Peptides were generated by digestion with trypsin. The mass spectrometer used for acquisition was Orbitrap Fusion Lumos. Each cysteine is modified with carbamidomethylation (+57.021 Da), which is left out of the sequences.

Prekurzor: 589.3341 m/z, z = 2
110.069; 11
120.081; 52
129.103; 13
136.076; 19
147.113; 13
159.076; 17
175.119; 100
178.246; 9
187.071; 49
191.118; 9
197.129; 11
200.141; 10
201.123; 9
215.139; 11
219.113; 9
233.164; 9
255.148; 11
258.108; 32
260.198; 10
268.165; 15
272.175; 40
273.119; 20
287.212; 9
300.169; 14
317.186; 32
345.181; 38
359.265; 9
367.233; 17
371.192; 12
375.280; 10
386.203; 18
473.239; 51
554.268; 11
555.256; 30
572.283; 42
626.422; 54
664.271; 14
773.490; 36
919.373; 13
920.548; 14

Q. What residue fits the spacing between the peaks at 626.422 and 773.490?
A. For a gap of 147.068, the match is phenylalanine (F), with residue mass 147.068.

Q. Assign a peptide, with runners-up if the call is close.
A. DAAFFPAVVLK (99%)

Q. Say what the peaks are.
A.
m/z 147.113: y1
m/z 260.198: y2
m/z 359.265: y3
m/z 626.422: y6
m/z 773.490: y7
m/z 187.071: b2
m/z 258.108: b3
m/z 129.103: y1-H2O
m/z 159.076: a2
m/z 268.165: int PAV
m/z 367.233: int PAVV
m/z 120.081: imm F

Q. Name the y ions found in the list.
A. y1, y2, y3, y6 and y7.